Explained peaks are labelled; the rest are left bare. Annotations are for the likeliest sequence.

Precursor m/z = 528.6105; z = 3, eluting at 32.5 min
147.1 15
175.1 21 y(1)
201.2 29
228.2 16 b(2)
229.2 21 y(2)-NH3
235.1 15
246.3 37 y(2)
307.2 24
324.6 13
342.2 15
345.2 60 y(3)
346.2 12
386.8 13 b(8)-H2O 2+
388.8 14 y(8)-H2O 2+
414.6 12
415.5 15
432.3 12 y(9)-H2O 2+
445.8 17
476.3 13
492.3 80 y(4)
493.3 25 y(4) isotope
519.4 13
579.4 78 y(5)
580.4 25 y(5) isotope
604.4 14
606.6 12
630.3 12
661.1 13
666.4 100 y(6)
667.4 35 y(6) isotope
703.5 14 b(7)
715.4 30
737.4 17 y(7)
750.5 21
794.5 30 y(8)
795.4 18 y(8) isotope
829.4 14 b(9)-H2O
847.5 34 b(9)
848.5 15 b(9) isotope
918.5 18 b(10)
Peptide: VKGVDFGSGASSFVAR, 99%
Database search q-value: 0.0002 | Taxon: Ruminiclostridium cellulolyticum | Observed mass: 1582.810 Da

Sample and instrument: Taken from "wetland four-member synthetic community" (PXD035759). Experimental condition: organism: Ruminiclostridium cellulolyticum + Desulfovibrio vulgaris + Methanospirillum hungatei + Methanosaeta concilii; strain: H10 + Hildenborough + JF-1 + GP6; material: cells (quad-culture cell pellet); medium: modified VM medium with 10 g/L cellulose. Digested with trypsin. Fragmentation by HCD; spectra measured on LTQ Orbitrap Elite. Fragment m/z values are accurate only to about 0.5.